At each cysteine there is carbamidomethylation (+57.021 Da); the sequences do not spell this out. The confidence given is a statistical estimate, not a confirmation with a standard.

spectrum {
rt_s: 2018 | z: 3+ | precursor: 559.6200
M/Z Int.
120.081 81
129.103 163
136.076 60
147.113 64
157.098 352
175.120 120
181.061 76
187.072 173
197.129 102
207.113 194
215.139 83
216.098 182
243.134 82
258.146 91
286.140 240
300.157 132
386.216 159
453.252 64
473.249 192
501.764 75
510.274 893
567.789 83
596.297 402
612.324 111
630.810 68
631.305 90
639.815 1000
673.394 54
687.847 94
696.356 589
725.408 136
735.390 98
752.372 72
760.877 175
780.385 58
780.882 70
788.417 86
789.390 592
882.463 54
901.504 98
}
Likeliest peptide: VGELSGDNYLRSPGGR 0.99
Mods: none
Cleavages seen: 11 of 15
Protein match: Interleukin-17 receptor A (IL17RA, Q96F46)
Residues: 550-565
Taxon: Homo sapiens
Neutral mass: 1675.838 Da
Assignments: 129.103 a2; 136.076 imm Y; 157.098 b2; 175.120 y1; 187.072 internal GE; 215.139 internal EL-CO; 243.134 internal EL; 258.146 a3; 286.140 b3; 300.157 internal GEL; 386.216 y4; 453.252 y8²⁺; 473.249 y5; 501.764 y9-NH3²⁺; 510.274 y9²⁺; 567.789 y10²⁺; 596.297 y11²⁺; 612.324 y6-NH3; 630.810 y12-H2O²⁺; 631.305 y12-NH3²⁺; 639.815 y12²⁺; 687.847 y13-NH3²⁺; 696.356 y13²⁺; 725.408 y7-NH3; 752.372 y14-NH3²⁺; 760.877 y14²⁺; 780.385 y15-H2O²⁺; 780.882 y15-NH3²⁺; 789.390 y15²⁺

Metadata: Taxonomy: Homo sapiens. Protein digestion was performed with trypsin. Fragmentation: HCD.